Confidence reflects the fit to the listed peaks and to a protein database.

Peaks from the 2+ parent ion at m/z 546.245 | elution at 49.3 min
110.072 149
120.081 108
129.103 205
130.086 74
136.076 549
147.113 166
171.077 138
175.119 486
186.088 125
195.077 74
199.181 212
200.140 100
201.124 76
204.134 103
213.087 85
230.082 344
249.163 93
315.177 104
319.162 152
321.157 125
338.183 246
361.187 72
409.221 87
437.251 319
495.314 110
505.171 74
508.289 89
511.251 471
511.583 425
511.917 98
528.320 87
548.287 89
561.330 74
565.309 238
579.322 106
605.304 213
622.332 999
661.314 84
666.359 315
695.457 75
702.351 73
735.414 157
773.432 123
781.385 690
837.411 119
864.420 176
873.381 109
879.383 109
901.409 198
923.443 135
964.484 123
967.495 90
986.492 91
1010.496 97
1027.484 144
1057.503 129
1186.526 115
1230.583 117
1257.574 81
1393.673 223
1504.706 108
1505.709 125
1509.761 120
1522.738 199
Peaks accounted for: y1 at 175.119, y3 at 409.221, y4 at 508.289, y5 at 579.322, y6 at 666.359, y7 at 781.385, y8-CH4SO at 864.420, F immonium at 120.081, Y immonium at 136.076
First choice: YM(ox)DSAVFSR
Assignment confidence: 99%
Mods: oxidation on M2
Molecular formula: C47H70N12O16S
Explained intensity: 23%
Bonds covered: 6 of 8
Neutral mass: 1090.475 Da
Residues the ladder does not order: Y1-M2, F7-S8

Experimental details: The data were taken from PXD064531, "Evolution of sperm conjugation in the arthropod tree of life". The sample: organism: Cuerna striata; material: spermatostyles (pooled from several males); extract: SDS-PAGE gel slice, in-gel tryptic digest; fraction: gel slice 3. Peptides were generated by digestion with trypsin. Instrument for these spectra: Orbitrap Fusion Lumos.